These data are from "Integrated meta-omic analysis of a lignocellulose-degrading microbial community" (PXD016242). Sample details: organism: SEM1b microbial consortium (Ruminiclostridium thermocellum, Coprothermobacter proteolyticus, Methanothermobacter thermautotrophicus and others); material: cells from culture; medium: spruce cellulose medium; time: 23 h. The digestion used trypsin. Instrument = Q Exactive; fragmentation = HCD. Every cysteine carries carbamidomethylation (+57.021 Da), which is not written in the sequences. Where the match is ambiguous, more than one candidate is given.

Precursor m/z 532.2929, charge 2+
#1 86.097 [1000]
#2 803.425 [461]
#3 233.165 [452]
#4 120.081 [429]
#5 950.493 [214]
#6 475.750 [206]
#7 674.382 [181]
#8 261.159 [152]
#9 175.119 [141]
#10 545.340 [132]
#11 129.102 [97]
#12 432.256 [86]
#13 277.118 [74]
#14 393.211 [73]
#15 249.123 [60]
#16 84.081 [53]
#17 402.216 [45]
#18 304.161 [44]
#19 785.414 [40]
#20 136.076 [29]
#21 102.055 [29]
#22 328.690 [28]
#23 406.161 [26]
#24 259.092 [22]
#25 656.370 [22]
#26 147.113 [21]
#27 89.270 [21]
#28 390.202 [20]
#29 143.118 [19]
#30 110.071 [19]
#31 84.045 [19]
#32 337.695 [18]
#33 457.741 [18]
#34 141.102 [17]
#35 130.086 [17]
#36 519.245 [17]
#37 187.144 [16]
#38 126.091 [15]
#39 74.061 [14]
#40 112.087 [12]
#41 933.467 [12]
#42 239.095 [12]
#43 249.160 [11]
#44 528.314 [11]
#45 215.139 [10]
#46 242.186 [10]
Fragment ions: 84.045 [immonium E-H2O]; 84.081 [immonium K-NH3]; 86.097 [immonium L/I]; 102.055 [immonium E]; 112.087 [immonium R-NH3]; 120.081 [immonium F]; 175.119 [y1]; 233.165 [a2]; 242.186 [internal LK]; 249.123 [internal FE-CO]; 259.092 [internal EE]; 261.159 [b2]; 277.118 [internal FE]; 304.161 [y2]; 328.690 [y5-H2O(2+)]; 337.695 [y5(2+)]; 390.202 [b3]; 393.211 [y6-H2O(2+)]; 402.216 [y6(2+)]; 406.161 [internal FEE]; 432.256 [y3]; 475.750 [y7(2+)]; 519.245 [b4]; 528.314 [y4-NH3]; 545.340 [y4]; 656.370 [y5-H2O]; 674.382 [y5]; 785.414 [y6-H2O]; 803.425 [y6]; 933.467 [y7-NH3]; 950.493 [y7]
Best candidate: IFEELKER
Estimated probability: 99%
Precursor mass error: +0.3 ppm
Matched intensity: 92%
Backbone bonds with an ion: 7 of 7
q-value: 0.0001
Taxon: Acetivibrio thermocellus
Observed mass: 1062.571 Da